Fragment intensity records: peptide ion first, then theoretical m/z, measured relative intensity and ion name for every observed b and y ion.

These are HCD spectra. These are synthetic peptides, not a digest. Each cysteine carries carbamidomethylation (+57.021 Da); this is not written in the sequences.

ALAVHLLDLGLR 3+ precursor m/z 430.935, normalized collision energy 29
175.119 63 y1
185.128 221 b2
229.658 9 y4²⁺
256.166 17 b3
288.203 17 y2
303.192 3 b6²⁺
345.224 140 y3
417.248 4 b8²⁺
458.309 333 y4
468.785 999 y8²⁺
492.293 29 b5
518.319 114 y9²⁺
553.838 519 y10²⁺
573.336 247 y5
605.377 28 b6
610.380 128 y11²⁺
686.420 515 y6
718.461 3 b7
799.504 532 y7
833.488 24 b8
936.562 134 y8
1035.631 10 y9

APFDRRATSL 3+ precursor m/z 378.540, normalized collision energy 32
132.102 140 y1
169.097 37 b2
219.134 98 y2
274.164 7 y5²⁺
352.214 466 y6²⁺
372.201 25 b6²⁺
409.728 107 y7²⁺
483.262 999 y8²⁺
501.759 22 b9²⁺
531.788 837 y9²⁺
547.320 22 y5
703.421 10 y6
915.480 6 b8

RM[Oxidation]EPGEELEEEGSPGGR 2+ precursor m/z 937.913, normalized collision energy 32
175.119 219 y1
386.215 201 y4
433.186 999 b3
530.268 916 y6
659.311 527 y7
716.303 189 b6
788.353 548 y8
845.346 184 b7
1030.480 158 y10
1442.639 859 y14
1489.611 175 b13

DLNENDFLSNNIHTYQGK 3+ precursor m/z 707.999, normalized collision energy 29
147.113 130 y1
204.134 642 y2
229.118 919 b2
332.193 352 y3
343.161 440 b3
367.185 91 y6²⁺
423.727 26 y7²⁺
472.204 234 b4
480.749 85 y8²⁺
495.256 425 y4
537.770 196 y9²⁺
581.286 999 y10²⁺
596.304 666 y5
637.828 706 y11²⁺
701.274 29 b6
711.362 529 y12²⁺
733.363 903 y6
768.876 335 y13²⁺
825.897 429 y14²⁺
846.447 177 y7
890.418 191 y15²⁺
895.903 127 b15²⁺
947.440 305 y16²⁺
960.490 186 y8
1048.458 21 b9
1074.533 203 y9
1161.565 637 y10
1274.649 249 y11
1421.717 50 y12
1536.744 31 y13

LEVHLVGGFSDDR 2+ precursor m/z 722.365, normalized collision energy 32
175.119 314 y1
243.134 258 b2
290.146 443 y2
342.202 27 b3
479.261 410 b4
492.205 39 y4
551.767 429 y10²⁺
592.345 351 b5
601.302 144 y11²⁺
639.273 19 y5
665.823 29 y12²⁺
691.414 141 b6
696.295 102 y6
748.435 20 b7
753.316 770 y7
852.385 999 y8
952.525 15 b9
965.469 675 y9
1102.528 186 y10
1154.584 57 b11
1201.596 53 y11
1269.611 21 b12